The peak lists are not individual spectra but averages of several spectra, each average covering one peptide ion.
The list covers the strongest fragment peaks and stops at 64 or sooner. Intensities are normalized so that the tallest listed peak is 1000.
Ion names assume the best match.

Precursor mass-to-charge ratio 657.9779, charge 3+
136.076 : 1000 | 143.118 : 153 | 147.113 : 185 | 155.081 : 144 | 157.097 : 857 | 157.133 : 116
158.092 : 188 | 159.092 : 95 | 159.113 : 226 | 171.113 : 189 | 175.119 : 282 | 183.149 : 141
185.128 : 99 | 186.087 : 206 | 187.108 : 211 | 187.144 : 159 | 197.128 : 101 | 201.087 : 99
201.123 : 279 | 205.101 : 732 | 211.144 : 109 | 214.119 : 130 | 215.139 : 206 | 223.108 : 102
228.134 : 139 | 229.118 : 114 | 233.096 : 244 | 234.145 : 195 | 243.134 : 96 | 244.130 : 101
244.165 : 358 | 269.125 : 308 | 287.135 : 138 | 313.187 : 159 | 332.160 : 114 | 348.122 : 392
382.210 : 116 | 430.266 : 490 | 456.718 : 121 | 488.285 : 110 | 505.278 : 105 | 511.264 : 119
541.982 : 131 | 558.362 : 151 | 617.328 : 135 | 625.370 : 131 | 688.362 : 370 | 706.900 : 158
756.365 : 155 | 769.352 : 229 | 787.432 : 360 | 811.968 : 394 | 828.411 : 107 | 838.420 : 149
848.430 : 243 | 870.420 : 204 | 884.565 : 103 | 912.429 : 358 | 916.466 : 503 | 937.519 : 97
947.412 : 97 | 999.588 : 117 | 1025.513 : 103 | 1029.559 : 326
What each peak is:
147.113: y1 +K
244.165: y2 +P
505.278: y4 +NF
912.429: y7 +PYM[+15.9949]
456.718: y7++
1025.513: y8 +L
756.365: y13++
870.420: y15++ +DI
233.096: b2 +TM
348.122: b3 +D
947.412: b9
848.430: y7-CH4SO
838.420: y15-CH4SO++
205.101: a2
228.134: internal-IGG
136.076: imm(Y)
Putative peptide: TMDIGGDKELPYM[+15.9949]NFPK
Chance of being right: 0.99
Next best: none found
PTMs: oxidation on M13; Elemental formula: C87H134N20O28S2; Protein match: Phosphoenolpyruvate-protein phosphotransferase (ptsI, P08839); Residues: 333-349; Organism: Escherichia coli; Residues the ladder does not order: T1-M2, G5-E9, P11-M13, N14-F15

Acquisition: The material is from Escherichia coli. Fragment ions were generated by HCD.